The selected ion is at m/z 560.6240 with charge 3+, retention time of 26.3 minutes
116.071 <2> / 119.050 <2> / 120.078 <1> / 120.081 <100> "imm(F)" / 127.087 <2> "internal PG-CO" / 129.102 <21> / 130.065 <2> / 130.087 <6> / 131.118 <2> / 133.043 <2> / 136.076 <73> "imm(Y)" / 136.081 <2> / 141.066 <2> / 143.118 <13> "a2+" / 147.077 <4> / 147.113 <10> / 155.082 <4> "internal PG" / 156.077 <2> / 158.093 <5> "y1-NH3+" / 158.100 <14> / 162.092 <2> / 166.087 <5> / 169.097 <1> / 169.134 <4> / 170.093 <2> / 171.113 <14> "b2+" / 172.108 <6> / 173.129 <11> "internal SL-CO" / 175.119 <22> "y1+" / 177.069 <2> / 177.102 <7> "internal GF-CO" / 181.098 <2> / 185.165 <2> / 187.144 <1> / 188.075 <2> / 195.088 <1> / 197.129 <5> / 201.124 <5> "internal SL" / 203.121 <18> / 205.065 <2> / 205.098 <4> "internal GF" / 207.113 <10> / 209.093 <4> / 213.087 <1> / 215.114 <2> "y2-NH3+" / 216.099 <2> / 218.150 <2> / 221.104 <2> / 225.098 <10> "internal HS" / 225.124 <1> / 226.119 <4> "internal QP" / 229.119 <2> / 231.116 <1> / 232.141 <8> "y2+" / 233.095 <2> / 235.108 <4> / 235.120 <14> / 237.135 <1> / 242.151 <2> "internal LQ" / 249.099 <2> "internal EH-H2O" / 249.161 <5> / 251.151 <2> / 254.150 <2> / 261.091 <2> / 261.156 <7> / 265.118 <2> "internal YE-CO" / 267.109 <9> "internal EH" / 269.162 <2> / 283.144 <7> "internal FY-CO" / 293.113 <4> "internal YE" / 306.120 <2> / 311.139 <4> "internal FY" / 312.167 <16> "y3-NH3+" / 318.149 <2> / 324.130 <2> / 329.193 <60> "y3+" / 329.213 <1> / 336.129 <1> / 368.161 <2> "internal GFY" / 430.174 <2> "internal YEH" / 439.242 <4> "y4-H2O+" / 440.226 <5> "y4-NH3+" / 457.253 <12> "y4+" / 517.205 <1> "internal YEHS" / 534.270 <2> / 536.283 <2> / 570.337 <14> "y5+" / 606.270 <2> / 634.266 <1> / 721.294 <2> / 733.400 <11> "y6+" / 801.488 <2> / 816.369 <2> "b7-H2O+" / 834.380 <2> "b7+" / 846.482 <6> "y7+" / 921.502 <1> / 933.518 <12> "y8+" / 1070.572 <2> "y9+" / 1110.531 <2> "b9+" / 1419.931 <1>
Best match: LGFYEHSLYLQPGR
How sure: 99%
Modified residues: none; Molecular formula: C79H114N20O21; Theoretical neutral mass: 1678.8467 Da; Precursor mass error: +2.0 ppm; Explained intensity: 69%; Backbone bonds with an ion: 10 of 13; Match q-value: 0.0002; Precursor neutral mass: 1678.850 Da; Order not fixed by the main ion series: L1-G2, F3-E5

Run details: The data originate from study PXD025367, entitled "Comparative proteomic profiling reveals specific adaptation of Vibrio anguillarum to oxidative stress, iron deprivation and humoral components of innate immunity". Protein digestion was performed with trypsin. Instrument = Q Exactive; fragmentation = HCD.